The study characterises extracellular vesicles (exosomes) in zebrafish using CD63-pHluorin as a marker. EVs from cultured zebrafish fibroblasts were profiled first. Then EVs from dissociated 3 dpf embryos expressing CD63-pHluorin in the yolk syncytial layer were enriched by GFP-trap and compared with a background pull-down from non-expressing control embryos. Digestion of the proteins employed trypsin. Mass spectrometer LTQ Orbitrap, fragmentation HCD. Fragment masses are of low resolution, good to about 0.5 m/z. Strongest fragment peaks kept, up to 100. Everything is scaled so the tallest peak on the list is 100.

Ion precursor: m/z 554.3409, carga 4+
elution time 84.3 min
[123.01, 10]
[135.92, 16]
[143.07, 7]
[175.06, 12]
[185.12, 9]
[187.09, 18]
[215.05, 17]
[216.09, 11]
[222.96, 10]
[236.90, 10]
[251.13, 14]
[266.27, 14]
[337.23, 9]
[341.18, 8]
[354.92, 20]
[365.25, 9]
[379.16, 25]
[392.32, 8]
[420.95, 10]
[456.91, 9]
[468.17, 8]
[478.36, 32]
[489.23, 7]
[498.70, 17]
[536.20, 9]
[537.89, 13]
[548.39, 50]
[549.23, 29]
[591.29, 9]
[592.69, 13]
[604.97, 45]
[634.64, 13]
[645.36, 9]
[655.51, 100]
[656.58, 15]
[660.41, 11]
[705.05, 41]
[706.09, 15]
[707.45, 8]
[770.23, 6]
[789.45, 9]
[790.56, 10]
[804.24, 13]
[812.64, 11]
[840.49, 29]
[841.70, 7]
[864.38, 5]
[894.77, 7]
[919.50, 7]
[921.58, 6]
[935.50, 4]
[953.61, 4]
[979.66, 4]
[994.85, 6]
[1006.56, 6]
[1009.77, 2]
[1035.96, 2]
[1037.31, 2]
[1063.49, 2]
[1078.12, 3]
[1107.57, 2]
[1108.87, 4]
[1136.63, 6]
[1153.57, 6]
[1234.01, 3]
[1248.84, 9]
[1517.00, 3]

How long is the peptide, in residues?
Its length is 19 residues.

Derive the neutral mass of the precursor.
It comes to 2213.334 Da, via (m/z − 1.00728) × 4.

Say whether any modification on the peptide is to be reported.
The answer is no.

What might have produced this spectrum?
IHQVLSQVTLVRPQLLTIR [firm]

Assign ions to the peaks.
- 175.06: y1
- 840.49: y7
- 420.95: y7^2
- 498.70: y8^2
- 548.39: y9^2
- 604.97: y10^2
- 655.51: y11^2
- 705.05: y12^2
- 812.64: y14^2
- 251.13: b2
- 379.16: b3
- 478.36: b4
- 591.29: b5
- 1006.56: b9
- 979.66: y8-17
- 660.41: b6-18
- 789.45: b7-17

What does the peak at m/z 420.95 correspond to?
m/z 420.95: y7^2, the last 7 residues (PQLLTIR), charge 2+.